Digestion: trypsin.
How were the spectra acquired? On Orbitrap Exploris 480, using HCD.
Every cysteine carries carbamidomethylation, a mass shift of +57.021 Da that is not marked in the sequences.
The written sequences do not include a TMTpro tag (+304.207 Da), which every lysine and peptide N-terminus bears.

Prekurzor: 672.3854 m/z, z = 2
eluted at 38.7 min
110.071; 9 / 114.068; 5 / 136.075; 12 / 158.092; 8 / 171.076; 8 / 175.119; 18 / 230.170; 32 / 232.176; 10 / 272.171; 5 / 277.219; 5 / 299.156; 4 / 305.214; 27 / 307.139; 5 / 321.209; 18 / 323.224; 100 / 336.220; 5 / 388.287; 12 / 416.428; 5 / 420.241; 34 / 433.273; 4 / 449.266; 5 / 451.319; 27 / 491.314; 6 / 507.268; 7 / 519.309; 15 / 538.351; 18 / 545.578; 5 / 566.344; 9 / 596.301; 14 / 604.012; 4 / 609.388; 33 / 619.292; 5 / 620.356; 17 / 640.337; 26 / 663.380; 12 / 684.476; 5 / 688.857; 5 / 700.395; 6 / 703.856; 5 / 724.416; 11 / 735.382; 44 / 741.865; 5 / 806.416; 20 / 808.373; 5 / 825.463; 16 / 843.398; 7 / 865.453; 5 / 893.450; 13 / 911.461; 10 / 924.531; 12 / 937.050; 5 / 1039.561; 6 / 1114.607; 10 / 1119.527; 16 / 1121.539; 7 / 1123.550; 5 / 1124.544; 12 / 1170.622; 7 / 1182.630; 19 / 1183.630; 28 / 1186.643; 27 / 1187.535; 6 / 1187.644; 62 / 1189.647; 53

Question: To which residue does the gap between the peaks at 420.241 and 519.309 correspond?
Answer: Gap 99.068: valine (V), residue mass 99.068.

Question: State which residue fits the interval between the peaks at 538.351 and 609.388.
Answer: The peaks are 71.037 apart, matching alanine (A) with residue mass 71.037.

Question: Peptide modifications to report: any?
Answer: None.

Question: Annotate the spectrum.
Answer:
| m/z | ion |
|---|---|
| 735.382 | b4+ |
| 420.241 | b1+ |
| 609.388 | y3+ |
| 305.214 | cleaved tag |
| 451.319 | y1+ |
| 806.416 | b5+ |
| 538.351 | y2+ |
| 620.356 | b3+ |
| 825.463 | y5+ |
| 519.309 | b2+ |
| 893.450 | b6+ |
| 924.531 | y6+ |
| 663.380 | prec-H2O++ |
| 724.416 | y4+ |
| 491.314 | a2+ |
| 865.453 | a6+ |

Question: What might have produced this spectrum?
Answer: DVTDASK
Estimated confidence: firm, 99%
Runners-up: nothing close

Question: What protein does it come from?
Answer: Filamin-A (FLNA, P21333), residues 1444 to 1450 (shared; other genes: 1).